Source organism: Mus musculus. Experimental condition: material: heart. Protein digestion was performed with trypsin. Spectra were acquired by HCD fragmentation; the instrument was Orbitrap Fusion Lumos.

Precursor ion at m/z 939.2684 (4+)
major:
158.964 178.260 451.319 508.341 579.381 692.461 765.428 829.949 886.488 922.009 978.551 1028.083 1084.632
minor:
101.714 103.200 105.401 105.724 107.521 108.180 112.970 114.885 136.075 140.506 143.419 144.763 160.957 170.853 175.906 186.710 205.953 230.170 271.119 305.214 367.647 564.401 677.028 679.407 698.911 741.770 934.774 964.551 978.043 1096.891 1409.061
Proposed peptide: [TMTpro]-QVFSESK[TMTpro]DEIALVLYGTDGTDNALAGK[TMTpro]
Confidence: 90%
Other possibilities: none
Precursor error: +4.0 ppm | Backbone bonds with an ion: 12 of 26 | Protein: X-ray repair cross-complementing protein 5 (Xrcc5, P27641) | Order taken from the database: Q1-F3, S4-D8, Y15-A23
Explained peaks: immonium Y 136.075, cleaved tag 305.214, y1+ 451.319, y2+ 508.341, y3+ 579.381, b3+ 679.407, y4+ 692.461, b7-H2O++ 698.911, b8++ 765.428, b9++ 829.949, b10++ 886.488, b11++ 922.009, b12++ 978.551, b13++ 1028.083, b14++ 1084.632